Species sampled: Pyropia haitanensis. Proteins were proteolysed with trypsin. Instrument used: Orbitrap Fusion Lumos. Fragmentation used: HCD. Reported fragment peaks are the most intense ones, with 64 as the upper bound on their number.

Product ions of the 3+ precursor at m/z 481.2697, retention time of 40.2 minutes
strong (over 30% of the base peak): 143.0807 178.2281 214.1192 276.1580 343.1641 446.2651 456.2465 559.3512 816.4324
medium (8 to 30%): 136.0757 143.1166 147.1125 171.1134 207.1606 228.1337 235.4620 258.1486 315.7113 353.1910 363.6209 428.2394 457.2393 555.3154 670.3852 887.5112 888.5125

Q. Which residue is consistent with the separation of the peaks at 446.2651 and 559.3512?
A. The spacing of 113.0861 matches leucine or isoleucine (L/I), whose residue mass is 113.0841.

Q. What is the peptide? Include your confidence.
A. VQDIVAEQLGIEK 0.99

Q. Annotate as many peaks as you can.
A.
| m/z | ion |
|---|---|
| 143.1166 | int. VA-28 |
| 147.1125 | y1 |
| 171.1134 | int. VA |
| 228.1337 | b2 |
| 258.1486 | y2-18 |
| 276.1580 | y2 |
| 343.1641 | b3 |
| 446.2651 | y4 |
| 456.2465 | b4 |
| 555.3154 | b5 |
| 559.3512 | y5 |
| 670.3852 | y6-17 |
| 816.4324 | y7 |

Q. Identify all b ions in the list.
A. b2, b3, b4 and b5.